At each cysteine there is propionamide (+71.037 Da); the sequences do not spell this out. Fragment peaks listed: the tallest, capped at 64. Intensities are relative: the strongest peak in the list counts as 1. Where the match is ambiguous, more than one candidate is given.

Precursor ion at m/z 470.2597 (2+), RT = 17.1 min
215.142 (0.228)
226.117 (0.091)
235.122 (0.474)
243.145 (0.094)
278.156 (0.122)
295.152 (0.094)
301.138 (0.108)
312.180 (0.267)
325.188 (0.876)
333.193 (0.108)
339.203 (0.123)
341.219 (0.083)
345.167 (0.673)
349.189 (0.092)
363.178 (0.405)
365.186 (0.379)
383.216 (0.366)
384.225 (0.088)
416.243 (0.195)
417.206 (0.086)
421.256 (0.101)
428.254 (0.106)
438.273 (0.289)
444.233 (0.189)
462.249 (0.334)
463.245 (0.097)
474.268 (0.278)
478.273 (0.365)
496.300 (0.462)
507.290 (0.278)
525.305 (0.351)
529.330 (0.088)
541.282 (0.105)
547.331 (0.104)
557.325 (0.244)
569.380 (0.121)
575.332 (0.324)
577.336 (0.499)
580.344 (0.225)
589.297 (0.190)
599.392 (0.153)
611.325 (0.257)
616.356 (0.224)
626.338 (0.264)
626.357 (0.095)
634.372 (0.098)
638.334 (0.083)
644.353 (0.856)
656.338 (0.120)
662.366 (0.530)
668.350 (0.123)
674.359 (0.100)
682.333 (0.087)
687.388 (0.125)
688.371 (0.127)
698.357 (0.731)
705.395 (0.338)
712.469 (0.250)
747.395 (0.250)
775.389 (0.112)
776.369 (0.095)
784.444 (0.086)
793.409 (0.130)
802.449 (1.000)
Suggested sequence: HPQVLSMK [near certain]
PTMs: none; Calculated mass: 938.5008 Da; Precursor error: +4.3 ppm; Bonds covered: 7 of 7; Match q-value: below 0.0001; Source protein: Bifunctional purine biosynthesis protein ATIC (ATIC, P31939); Position in protein: 470-477; Organism: Homo sapiens; Precursor neutral mass: 938.505 Da
Fragment assignments:
278.156 y2
365.186 y3
478.273 y4
577.336 y5
705.395 y6
802.449 y7
235.122 b2
363.178 b3
462.249 b4
575.332 b5
662.366 b6
793.409 b7
687.388 y6-H2O
688.371 y6-NH3
784.444 y7-H2O
345.167 b3-H2O
444.233 b4-H2O
557.325 b5-H2O
644.353 b6-H2O
775.389 b7-H2O
776.369 b7-NH3
634.372 a6
325.188 internal-PQV
341.219 internal-QVL
428.254 internal-QVLS
438.273 internal-PQVL
525.305 internal-PQVLS

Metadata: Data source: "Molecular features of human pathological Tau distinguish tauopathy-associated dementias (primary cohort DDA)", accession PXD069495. Material from Homo sapiens was analysed. For digestion, trypsin was used. Acquired on timsTOF Pro.